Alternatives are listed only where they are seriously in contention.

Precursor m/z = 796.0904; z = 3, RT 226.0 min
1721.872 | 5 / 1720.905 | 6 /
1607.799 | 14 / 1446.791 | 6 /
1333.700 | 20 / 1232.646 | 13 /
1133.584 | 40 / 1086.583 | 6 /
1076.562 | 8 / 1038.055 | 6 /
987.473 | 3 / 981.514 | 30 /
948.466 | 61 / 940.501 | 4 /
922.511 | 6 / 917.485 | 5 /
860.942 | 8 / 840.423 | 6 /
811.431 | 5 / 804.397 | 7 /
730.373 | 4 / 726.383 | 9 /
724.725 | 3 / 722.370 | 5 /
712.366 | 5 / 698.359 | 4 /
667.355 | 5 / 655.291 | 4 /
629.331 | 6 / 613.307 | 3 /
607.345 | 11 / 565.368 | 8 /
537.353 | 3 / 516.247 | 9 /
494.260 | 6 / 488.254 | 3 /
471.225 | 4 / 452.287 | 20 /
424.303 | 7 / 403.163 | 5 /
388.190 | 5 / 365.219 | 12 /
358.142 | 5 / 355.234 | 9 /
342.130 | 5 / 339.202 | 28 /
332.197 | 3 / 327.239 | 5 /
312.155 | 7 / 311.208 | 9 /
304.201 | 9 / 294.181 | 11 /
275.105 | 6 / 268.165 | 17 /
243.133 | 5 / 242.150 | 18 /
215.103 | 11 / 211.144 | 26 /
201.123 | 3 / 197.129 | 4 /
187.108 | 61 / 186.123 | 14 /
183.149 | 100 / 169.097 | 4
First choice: DVPIGAIIC(+58.01)ITVGKPEDIEAFK
ID confidence: 99%
Chemical formula: C108H176N24O34S
Calculated mass: 2385.2501 Da
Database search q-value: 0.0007
Protein: Acetyltransferase component of pyruvate dehydrogenase complex (DLAT, U3CZZ0)
Organism: Callithrix jacchus
Neutral mass: 2385.249 Da
Marked peaks: 183.149 = PI-CO internal, 186.123 = GK internal, 187.108 = a2, 197.129 = VP internal, 201.123 = TV internal, 211.144 = PI internal, 215.103 = b2, 242.150 = IGA internal, 243.133 = IE internal, 268.165 = PIG internal, 275.105 = IC(+58.01) internal, 294.181 = y2, 312.155 = b3, 339.202 = PIGA internal, 342.130 = PED internal, 355.234 = IGAI internal, 365.219 = y3, 388.190 = IIC(+58.01) internal, 452.287 = PIGAI internal, 494.260 = y4, 565.368 = PIGAII internal, 607.345 = y5, 655.291 = PEDIEA internal, 667.355 = y12++, 722.370 = y6, 724.725 = y20+++, 804.397 = y14++, 860.942 = y15++, 917.485 = y16++, 948.466 = y8, 981.514 = y18++, 1038.055 = y19++, 1076.562 = y9, 1086.583 = y20++, 1133.584 = y10, 1232.646 = y11, 1333.700 = y12, 1446.791 = y13, 1607.799 = y14

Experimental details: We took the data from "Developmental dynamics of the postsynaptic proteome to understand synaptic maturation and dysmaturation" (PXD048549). Species listed for the study: Callithrix jacchus and Mus musculus. Experimental condition: health: normal; time: adult; extract: postsynaptic density fraction. Enzymatic digestion was performed using trypsin. MS instrument: Q Exactive HF-X | fragmentation: HCD.